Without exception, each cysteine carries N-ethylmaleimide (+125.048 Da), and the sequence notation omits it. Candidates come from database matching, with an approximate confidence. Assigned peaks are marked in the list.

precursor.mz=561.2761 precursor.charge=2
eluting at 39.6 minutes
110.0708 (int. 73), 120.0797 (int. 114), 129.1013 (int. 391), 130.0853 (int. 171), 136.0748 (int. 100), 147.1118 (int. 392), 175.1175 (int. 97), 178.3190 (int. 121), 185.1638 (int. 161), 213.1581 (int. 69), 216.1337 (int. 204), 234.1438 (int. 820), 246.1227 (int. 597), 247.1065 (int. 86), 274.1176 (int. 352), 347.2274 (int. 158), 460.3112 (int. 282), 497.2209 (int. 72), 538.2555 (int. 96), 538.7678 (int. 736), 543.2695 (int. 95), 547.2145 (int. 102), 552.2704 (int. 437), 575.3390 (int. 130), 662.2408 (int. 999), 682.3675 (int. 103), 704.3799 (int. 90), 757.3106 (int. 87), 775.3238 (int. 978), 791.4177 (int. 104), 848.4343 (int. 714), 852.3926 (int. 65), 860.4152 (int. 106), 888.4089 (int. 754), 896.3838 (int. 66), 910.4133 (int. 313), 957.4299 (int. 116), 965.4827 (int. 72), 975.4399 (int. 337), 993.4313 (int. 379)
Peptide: not identified
Precursor neutral mass: 1120.538 Da

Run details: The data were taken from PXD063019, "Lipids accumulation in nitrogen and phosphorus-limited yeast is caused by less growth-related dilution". Species listed for the study: Yarrowia lipolytica and Rhodotorula toruloides. Recorded for this sample: strain: IFO0880; material: cells; method: label-free data-dependent acquisition, Orbitrap Fusion Lumos. Peptides were produced with trypsin as the protease. Fragmented by HCD.